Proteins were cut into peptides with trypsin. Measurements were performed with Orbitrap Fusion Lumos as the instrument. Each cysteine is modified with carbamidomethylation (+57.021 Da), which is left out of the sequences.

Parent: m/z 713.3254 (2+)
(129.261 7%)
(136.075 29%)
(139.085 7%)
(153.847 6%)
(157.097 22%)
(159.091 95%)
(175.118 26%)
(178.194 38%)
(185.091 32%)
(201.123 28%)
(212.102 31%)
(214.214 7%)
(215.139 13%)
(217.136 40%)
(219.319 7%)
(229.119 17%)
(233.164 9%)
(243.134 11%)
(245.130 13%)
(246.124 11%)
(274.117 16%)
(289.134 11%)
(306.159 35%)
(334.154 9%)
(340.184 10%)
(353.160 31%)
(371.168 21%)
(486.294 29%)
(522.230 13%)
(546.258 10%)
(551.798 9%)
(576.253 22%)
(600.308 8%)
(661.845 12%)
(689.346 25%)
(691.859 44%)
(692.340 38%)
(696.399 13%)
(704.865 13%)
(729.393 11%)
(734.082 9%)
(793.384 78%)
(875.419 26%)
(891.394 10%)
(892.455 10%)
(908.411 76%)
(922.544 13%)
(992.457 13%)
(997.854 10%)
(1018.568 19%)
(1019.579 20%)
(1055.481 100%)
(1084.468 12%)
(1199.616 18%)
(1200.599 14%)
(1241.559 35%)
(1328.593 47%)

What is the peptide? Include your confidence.
PSWFDTGLSEMR
Conf.: 99%

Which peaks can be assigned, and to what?
175.118 y1+; 306.159 y2+; 522.230 y4+; 692.340 y6+; 793.384 y7+; 908.411 y8+; 1055.481 y9+; 1241.559 y10+; 1328.593 y11+; 185.091 b2+; 371.168 b3+; 289.134 y2-NH3+; 353.160 b3-H2O+; 157.097 a2+; 201.123 int. LS; 246.124 int. SW-CO; 274.117 int. SW; 334.154 int. WF; 159.091 immonium W